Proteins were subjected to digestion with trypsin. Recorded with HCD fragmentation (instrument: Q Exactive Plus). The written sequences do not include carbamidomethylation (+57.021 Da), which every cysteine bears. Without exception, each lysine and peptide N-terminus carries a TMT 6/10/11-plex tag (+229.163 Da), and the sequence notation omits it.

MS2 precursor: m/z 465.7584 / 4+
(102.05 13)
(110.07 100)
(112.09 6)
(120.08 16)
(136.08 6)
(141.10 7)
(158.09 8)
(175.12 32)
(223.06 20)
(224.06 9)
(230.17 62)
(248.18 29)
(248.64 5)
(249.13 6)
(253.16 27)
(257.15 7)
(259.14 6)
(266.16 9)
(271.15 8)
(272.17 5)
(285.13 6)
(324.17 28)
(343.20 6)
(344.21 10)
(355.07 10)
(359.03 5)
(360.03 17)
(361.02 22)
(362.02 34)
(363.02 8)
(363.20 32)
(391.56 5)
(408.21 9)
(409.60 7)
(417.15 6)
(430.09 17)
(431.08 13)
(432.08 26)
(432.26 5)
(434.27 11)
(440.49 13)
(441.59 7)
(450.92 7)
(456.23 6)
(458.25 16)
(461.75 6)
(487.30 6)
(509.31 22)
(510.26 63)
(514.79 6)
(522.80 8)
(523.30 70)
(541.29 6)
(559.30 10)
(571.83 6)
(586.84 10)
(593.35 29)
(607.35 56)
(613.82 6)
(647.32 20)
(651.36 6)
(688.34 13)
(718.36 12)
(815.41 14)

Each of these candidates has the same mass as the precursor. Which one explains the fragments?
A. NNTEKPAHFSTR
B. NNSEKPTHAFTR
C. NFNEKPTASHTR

A
Count the b and y ions that match: 19 for A, 3 for B and 2 for C.

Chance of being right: 0.99
Assigned peaks:
immonium E 102.05
immonium H 110.07
immonium R-17 112.09
immonium F 120.08
y_1-17 158.09
y_1 175.12
tag ion 230.17
y_2-17 259.14
internal-HF 285.13
y_5(2+) 324.17
b_1 344.21
y_3 363.20
y_8(3+) 391.56
y_7(2+) 408.21
b_8(3+) 450.92
b_2 458.25
internal-EK 487.30
y_4 510.26
b_5-17(2+) 514.79
b_5(2+) 523.30
b_3-18 541.29
b_3 559.30
b_6(2+) 571.83
y_8(2+) 586.84
b_7(2+) 607.35
y_5 647.32
y_9(2+) 651.36
b_4 688.34
y_6 718.36
y_7 815.41